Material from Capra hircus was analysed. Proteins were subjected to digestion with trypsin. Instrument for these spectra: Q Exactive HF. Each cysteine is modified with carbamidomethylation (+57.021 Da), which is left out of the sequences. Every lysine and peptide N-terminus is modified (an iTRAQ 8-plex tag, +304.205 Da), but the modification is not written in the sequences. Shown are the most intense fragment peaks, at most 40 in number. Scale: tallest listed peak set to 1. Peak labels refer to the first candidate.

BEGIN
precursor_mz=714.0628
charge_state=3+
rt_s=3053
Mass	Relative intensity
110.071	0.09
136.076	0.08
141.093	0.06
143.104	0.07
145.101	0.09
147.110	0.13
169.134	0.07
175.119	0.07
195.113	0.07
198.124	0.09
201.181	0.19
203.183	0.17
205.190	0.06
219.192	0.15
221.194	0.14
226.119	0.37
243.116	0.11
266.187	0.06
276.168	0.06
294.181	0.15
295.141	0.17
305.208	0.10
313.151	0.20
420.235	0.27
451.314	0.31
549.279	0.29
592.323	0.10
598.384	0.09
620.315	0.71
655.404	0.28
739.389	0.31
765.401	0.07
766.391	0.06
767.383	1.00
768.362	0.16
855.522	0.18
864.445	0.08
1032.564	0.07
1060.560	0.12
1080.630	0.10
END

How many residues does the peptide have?
The peptide has 14 residues.

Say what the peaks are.
y1+ (451.314), y2+ (598.384), y3+ (655.404), y5+ (855.522), y7+ (1080.630), b1+ (420.235), b2+ (549.279), b3+ (620.315), b4+ (767.383), b5+ (864.445), b7+ (1060.560), a3+ (592.323), a4+ (739.389), a7+ (1032.564), internal-PP (195.113), internal-PQ-CO (198.124), internal-PQ (226.119), internal-PPV (294.181), internal-PQS-H2O (295.141), internal-PQS (313.151)

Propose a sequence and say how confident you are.
DEAFPPVPQSLGFK - firm

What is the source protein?
Calpain-1 catalytic subunit (CAPN1, A0A452FNW5), residues 58 to 71; the same sequence is also encoded elsewhere (other genes: 1).

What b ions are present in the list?
b1, b2, b3, b4, b5 and b7.